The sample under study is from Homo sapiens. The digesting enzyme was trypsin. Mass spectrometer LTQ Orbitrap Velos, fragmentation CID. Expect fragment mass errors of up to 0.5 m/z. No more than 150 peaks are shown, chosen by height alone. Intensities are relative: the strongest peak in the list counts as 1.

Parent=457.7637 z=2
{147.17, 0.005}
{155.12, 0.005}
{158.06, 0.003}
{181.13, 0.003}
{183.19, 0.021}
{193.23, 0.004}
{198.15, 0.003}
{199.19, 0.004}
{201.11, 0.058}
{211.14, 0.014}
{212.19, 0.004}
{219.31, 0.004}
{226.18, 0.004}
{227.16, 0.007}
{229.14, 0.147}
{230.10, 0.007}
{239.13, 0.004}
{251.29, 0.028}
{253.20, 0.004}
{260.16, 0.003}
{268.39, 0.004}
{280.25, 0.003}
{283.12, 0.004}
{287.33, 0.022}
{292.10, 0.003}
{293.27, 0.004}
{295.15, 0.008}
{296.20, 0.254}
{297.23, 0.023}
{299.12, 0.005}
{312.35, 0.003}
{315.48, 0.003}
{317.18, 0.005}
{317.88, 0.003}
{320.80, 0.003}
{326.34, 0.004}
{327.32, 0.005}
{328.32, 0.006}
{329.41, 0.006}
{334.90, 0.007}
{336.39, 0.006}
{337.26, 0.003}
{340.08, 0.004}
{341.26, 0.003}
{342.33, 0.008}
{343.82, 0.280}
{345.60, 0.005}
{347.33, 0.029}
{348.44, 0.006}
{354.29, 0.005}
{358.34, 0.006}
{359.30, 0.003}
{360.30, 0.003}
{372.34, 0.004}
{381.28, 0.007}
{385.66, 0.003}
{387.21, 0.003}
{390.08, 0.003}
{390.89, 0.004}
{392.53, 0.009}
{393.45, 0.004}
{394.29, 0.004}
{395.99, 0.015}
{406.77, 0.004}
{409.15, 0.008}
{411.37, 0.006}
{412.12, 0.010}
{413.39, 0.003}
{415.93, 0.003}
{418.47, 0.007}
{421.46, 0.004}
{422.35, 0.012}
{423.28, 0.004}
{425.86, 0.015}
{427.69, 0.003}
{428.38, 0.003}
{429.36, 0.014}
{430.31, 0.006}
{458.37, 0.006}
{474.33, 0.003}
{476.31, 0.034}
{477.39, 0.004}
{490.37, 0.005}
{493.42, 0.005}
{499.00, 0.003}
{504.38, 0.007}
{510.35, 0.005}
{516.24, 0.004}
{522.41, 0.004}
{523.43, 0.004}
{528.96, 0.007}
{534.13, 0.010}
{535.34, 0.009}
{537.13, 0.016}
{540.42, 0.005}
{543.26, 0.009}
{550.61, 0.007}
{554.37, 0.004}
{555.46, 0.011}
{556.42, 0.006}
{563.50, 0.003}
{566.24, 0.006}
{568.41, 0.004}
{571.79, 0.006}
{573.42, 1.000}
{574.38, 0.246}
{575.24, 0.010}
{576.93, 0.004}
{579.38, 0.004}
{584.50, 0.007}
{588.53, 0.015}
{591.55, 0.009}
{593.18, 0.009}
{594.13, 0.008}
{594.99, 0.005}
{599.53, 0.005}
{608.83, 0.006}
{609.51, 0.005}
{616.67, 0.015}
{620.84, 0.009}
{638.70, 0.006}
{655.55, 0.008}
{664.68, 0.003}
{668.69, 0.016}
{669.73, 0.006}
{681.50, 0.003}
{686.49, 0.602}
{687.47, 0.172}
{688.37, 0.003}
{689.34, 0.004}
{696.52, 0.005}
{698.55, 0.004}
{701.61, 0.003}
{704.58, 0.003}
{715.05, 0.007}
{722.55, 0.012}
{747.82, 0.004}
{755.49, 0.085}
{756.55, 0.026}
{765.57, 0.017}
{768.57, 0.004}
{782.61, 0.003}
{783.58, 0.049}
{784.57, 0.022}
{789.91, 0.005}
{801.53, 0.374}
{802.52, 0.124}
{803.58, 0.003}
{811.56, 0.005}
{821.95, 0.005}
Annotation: y3 +SLK (347.33) | y4 +E (476.31) | y5 +P (573.42) | y5^2+ (287.33) | y6 +L (686.49) | y6^2+ (343.82) | y7 +S[Formyl] (801.53) | b2 +IS[Formyl] (229.14) | y7-H2O (783.58) | a2 (201.11) | y4 M+1 (477.39) | y5 M+1 (574.38) | y6 M+1 (687.47) | y7 M+1 (802.52)
Peptide call: IS[Formyl]LPESLK (85%)
Calculated mass: 913.5120 Da
Mass error: +0.9 ppm
Matched intensity: 72%
Measured neutral mass: 913.513 Da